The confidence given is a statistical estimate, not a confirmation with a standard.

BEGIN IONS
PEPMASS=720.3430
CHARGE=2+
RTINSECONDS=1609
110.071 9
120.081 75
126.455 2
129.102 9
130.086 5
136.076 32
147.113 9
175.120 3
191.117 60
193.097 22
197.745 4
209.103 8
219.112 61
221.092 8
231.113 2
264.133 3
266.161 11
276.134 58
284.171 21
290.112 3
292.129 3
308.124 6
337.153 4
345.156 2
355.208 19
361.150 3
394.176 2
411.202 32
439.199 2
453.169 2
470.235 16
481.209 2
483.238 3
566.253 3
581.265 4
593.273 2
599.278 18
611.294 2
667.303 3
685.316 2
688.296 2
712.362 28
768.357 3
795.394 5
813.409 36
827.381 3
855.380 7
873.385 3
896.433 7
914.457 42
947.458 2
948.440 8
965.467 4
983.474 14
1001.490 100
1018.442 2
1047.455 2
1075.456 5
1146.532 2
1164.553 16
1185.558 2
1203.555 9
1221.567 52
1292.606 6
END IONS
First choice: FAGYSTTLEDAHK [firm, 99%]
Modifications: none | Chemical formula: C64H94N16O22 | Calculated monoisotopic mass: 1438.6729 Da | Precursor mass error: -1.0 ppm | Cleavages seen: 12 of 12 | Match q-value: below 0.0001 | Protein match: Phosphomevalonate kinase (SMACR_03756, A0A8S8ZFP9)
Explained peaks: [(1001.490, "y9"), (120.081, "Imm-F"), (219.112, "b2"), (191.117, "a2"), (276.134, "b3"), (1221.567, "y11"), (914.457, "y8"), (813.409, "y7"), (136.076, "Imm-Y"), (411.202, "a4"), (712.362, "y6"), (193.097, "int(GY-CO)"), (284.171, "y2"), (355.208, "y3"), (599.278, "y5"), (470.235, "y4"), (1164.553, "y10"), (983.474, "y9-H2O"), (266.161, "y2-H2O"), (129.102, "y1-H2O"), (1203.555, "y11-H2O"), (147.113, "y1"), (110.071, "Imm-H"), (221.092, "int(GY)"), (209.103, "int(AH)"), (1292.606, "y12"), (308.124, "int(GYS)"), (795.394, "y7-H2O"), (130.086, "y1-NH3"), (581.265, "y5-H2O"), (292.129, "int(AGY)"), (290.112, "int(GYS-H2O)"), (439.199, "b4"), (611.294, "y11²⁺"), (453.169, "int(EDAH)"), (1146.532, "y10-H2O")]

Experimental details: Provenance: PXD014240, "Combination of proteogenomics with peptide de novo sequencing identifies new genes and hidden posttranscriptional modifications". Source organism: Sordaria macrospora. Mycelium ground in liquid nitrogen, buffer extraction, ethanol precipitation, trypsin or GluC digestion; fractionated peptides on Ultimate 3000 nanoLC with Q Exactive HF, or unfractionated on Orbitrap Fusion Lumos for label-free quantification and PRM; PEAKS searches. Recorded for this sample: strain: R19027 (wild type); genotype: wild type; genome: PRJNA391581; material: mycelium; time: 7 days; medium: BMM liquid medium; method: trypsin digestion, pH 8. Protease: trypsin.